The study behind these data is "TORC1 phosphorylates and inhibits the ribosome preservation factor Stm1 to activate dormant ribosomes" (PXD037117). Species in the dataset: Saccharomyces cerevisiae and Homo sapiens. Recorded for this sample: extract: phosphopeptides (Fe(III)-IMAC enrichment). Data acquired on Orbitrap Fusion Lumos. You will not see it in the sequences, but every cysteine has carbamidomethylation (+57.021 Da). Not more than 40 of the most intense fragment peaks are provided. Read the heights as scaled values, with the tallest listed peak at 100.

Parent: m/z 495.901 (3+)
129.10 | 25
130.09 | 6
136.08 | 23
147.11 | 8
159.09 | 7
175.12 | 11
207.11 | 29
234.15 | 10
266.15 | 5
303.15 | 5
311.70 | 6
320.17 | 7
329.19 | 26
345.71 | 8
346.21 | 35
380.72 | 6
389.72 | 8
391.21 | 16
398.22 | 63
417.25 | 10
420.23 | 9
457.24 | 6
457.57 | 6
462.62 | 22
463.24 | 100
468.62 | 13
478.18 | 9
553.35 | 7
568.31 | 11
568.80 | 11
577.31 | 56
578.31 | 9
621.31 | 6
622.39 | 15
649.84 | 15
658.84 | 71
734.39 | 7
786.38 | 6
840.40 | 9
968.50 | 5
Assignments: [(129.10, "y(1)-H2O"), (130.09, "y(1)-NH3"), (136.08, "imm(Y)"), (147.11, "y(1)"), (159.09, "imm(W)"), (207.11, "a(2)"), (234.15, "y(2)"), (266.15, "y(4)-NH3++"), (320.17, "int YR"), (391.21, "b(3)"), (420.23, "y(3)"), (463.24, "precursor-H3PO4+++"), (577.31, "y(10)-H3PO4++"), (621.31, "b(11)-H3PO4++"), (658.84, "y(11)-H3PO4++"), (840.40, "b(8)-H3PO4"), (968.50, "b(9)-H3PO4")]
Candidate: AYRPPS(+79.97)GEKWSK (confident)
Theoretical neutral mass: 1484.6813 Da
Observed mass: 1484.681 Da
Order taken from the database: A1-R3, P4-K9